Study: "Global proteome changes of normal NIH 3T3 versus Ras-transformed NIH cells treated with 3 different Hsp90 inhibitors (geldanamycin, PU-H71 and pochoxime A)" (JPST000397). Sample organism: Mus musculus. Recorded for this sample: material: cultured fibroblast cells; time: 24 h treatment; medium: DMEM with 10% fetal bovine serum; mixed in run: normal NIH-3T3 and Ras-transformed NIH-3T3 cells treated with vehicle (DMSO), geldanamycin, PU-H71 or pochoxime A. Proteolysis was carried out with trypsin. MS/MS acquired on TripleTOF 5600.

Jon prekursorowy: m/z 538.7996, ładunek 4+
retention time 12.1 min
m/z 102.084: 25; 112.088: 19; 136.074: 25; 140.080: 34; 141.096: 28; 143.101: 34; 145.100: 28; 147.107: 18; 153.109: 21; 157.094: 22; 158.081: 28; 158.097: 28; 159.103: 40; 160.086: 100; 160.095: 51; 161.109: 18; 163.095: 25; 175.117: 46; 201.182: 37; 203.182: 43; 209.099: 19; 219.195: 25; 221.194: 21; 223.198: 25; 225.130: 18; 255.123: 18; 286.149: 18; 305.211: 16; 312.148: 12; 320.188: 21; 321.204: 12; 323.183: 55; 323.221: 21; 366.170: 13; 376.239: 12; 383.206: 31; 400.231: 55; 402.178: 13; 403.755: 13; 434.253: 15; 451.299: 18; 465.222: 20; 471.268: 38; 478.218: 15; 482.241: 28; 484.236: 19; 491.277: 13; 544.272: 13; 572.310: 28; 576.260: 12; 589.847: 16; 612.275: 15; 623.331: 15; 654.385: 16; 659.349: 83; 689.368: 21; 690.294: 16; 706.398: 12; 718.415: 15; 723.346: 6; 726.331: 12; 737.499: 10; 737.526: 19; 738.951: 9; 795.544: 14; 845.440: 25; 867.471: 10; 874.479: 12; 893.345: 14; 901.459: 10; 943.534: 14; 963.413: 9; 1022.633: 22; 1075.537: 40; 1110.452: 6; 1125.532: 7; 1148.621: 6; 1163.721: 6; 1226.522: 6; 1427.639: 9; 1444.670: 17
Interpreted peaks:
y1 +R	175.12
y3 +PQ	400.23
y4 +A	471.27
y5 +T	572.31
y6 +S	659.35
y8 +SV	845.44
b1 +[iTRAQ8plex]-K[iTRAQ8plex]	737.53
b5++	589.85
b6++ +E	654.39
y2-NH3	286.15
y3-NH3	383.21
b7-NH3++	689.37
Imm-R-NH3	112.09
whole tag	305.21
Peptide call: [iTRAQ8plex]-K[iTRAQ8plex]SPEQESVSTAPQR [0.99]
Chemical formula: C77[13C]14H154N26[15N]2O31 | Calculated monoisotopic mass: 2151.1745 Da | Precursor error: -2.4 ppm | Protein's organism: Mus musculus | Precursor neutral mass: 2151.169 Da | Order not fixed by the main ion series: S2-Q5, S7-V8, P12-Q13